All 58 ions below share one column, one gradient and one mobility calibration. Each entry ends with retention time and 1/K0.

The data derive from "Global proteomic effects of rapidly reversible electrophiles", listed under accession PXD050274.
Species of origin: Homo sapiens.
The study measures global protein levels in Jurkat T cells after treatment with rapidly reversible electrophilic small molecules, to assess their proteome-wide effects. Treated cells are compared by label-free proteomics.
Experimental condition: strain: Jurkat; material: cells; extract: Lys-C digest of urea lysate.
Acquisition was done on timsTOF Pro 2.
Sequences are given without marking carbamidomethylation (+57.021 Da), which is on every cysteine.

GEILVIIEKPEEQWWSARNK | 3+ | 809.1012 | 39.2 min | 1.031
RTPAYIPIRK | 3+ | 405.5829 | 20.5 min | 0.712
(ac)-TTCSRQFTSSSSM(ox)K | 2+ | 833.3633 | 19.1 min | 1.044
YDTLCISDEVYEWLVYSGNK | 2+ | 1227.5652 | 52.7 min | 1.244
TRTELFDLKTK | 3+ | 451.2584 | 25.5 min | 0.739
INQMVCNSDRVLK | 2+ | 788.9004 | 23.2 min | 1.052
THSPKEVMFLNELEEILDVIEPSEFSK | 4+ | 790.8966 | 56.3 min | 0.948
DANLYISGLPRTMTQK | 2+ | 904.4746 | 33.6 min | 1.126
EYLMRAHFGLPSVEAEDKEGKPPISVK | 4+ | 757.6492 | 32.0 min | 1.014
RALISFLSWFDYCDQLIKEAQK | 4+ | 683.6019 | 48.9 min | 0.899
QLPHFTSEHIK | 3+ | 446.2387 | 23.0 min | 0.734
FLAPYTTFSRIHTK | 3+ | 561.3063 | 30.5 min | 0.814
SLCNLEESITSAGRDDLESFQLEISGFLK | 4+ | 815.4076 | 56.3 min | 0.993
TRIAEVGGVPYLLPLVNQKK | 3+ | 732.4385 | 37.7 min | 1.014
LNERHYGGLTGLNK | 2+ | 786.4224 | 21.2 min | 1.005
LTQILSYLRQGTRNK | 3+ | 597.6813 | 31.1 min | 0.837
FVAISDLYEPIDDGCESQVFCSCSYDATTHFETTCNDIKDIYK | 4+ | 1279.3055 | 43.5 min | 1.092
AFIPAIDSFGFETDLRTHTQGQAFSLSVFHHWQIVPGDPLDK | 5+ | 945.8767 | 47.6 min | 1.074
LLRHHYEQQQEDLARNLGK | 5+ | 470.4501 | 20.9 min | 0.766
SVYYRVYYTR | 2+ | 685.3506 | 25.7 min | 0.984
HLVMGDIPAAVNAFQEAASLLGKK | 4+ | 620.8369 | 49.3 min | 0.871
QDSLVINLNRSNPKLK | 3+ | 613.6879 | 27.5 min | 0.877
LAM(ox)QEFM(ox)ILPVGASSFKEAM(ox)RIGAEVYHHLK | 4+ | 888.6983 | 48.6 min | 1.092
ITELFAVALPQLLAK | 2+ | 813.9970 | 51.1 min | 1.139
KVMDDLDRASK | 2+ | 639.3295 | 18.1 min | 0.897
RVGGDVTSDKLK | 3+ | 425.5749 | 16.0 min | 0.745
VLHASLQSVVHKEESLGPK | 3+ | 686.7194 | 26.2 min | 0.926
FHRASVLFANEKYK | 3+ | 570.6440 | 22.1 min | 0.875
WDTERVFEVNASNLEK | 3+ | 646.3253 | 34.9 min | 0.851
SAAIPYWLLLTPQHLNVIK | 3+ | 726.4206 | 47.8 min | 0.971
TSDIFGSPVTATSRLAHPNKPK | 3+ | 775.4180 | 27.3 min | 1.005
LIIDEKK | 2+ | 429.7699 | 19.4 min | 0.768
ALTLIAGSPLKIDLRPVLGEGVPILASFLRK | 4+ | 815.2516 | 54.0 min | 1.091
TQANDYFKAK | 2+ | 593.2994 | 19.9 min | 0.911
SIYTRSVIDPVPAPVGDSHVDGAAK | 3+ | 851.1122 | 30.1 min | 0.965
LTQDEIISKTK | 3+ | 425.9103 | 21.8 min | 0.715
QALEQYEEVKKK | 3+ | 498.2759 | 18.5 min | 0.759
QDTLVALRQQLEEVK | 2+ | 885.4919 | 36.3 min | 1.130
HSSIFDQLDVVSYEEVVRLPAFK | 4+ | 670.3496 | 47.1 min | 0.881
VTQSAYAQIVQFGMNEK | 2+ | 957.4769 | 38.2 min | 1.224
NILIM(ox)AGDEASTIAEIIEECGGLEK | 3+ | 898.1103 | 55.2 min | 1.040
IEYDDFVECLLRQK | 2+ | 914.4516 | 43.7 min | 1.159
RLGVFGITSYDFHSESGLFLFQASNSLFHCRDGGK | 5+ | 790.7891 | 45.7 min | 0.982
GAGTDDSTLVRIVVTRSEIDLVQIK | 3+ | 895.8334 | 44.1 min | 1.103
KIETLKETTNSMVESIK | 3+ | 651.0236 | 18.3 min | 0.857
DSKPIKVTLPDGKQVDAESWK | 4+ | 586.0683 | 31.1 min | 0.852
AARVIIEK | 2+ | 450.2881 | 17.6 min | 0.784
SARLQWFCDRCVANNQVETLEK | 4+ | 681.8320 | 31.6 min | 0.879
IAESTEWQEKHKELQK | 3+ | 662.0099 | 18.2 min | 0.869
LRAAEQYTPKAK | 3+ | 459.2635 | 16.3 min | 0.763
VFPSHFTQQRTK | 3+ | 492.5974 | 19.5 min | 0.744
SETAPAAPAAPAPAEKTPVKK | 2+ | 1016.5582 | 19.1 min | 1.142
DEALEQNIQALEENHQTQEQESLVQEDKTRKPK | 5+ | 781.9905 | 29.9 min | 0.956
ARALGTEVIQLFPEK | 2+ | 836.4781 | 37.1 min | 1.063
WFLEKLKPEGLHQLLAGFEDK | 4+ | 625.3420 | 44.1 min | 0.886
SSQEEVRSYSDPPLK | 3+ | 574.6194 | 22.4 min | 0.822
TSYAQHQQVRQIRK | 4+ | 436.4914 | 13.5 min | 0.744
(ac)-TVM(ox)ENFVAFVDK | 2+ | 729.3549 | 46.4 min | 0.984